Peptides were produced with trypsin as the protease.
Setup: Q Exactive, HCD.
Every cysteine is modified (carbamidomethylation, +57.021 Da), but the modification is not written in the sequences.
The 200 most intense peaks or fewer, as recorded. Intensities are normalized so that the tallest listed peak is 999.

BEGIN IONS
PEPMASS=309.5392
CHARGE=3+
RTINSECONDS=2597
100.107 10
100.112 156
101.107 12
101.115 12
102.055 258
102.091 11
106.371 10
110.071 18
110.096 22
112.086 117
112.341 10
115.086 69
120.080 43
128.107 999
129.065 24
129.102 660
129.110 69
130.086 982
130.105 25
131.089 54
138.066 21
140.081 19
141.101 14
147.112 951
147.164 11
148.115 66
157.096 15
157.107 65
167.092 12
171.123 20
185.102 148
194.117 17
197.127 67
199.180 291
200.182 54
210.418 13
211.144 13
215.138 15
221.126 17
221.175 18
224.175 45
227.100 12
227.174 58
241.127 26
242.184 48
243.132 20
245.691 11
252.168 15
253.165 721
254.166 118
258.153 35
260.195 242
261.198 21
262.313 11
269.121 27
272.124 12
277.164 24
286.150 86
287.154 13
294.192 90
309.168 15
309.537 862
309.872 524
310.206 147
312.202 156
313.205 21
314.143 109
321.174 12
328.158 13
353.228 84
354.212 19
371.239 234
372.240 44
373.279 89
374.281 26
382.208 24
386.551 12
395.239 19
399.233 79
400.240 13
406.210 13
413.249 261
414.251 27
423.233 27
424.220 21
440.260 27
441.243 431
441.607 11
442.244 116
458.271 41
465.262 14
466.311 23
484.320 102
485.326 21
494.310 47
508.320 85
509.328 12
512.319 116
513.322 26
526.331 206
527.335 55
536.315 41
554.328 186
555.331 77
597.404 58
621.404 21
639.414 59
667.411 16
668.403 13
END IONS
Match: (ac)-IREILIK
Reliability: strong, 85%
Mods: acetylation on the N-terminus
Elemental formula: C43H79N11O11
Theoretical neutral mass: 925.5961 Da
Mass error: -0.3 ppm
Matched intensity: 75%
Order not fixed by the main ion series: I1-R2
Fragment matches:
K immonium: 101.107
E immonium: 102.055
R-NH3 immonium: 112.086
a1: 128.107
y1-H2O: 129.102
a1 13C: 129.110
y1-NH3: 130.086
y1-H2O 13C: 130.105
y1-NH3 13C: 131.089
y1: 147.112
y1 13C: 148.115
internal-IL-CO: 199.180
internal-IL-CO 13C: 200.182
internal-EI-CO: 215.138
b3++: 221.126
internal-IL: 227.174
y2-H2O: 242.184
internal-EI: 243.132
internal-RE-CO: 258.153
y2: 260.195
y2 13C: 261.198
internal-RE: 286.150
internal-RE 13C: 287.154
b2-H2O: 294.192
precursor+++: 309.537
precursor+++ 13C: 309.872
precursor+++ 13C2: 310.206
b2: 312.202
b2 13C: 313.205
y3: 373.279
y3 13C: 374.281
internal-REI: 399.233
internal-REI 13C: 400.240
a3: 413.249
a3 13C: 414.251
b3-H2O: 423.233
b3-NH3: 424.220
b3: 441.243
b3 13C: 442.244
internal-REIL: 512.319
internal-REIL 13C: 513.322
a4: 526.331
a4 13C: 527.335
b4-H2O: 536.315
b4: 554.328
b4 13C: 555.331
a5: 639.414
b5: 667.411